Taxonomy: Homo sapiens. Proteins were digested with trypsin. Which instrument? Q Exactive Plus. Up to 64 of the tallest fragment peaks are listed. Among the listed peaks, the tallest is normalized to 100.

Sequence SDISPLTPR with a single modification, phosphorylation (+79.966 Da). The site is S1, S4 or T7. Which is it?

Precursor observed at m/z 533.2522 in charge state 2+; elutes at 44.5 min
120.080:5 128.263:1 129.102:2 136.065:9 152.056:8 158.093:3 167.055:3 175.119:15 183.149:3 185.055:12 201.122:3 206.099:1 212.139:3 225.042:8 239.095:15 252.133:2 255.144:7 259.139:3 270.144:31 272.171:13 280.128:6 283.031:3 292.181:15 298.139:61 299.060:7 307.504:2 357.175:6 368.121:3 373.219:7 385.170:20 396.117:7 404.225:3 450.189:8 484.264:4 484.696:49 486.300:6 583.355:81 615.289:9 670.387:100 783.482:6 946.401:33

S1 is the site: S(ph)DISPLTPR. ion(s): b2 at 283.031, b3 at 396.117 and y6 at 670.387 | fits: S1 | does not fit: S4. Fits S1, not T7: y5 2+ at 292.181, y5 at 583.355 and y6 at 670.387.

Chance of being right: 0.99
Assignments: y1-NH3 (158.09); y1 (175.12); b2-H3PO4 (185.06); int IS (201.12); y2-NH3 (255.14); y2 (272.17); b2 (283.03); y5 2+ (292.18); b3-H3PO4 (298.14); a3 (368.12); y3 (373.22); b4-H3PO4 (385.17); b3 (396.12); prec-H3PO4 2+ (484.26); y4 (486.30); y5 (583.36); y6 (670.39)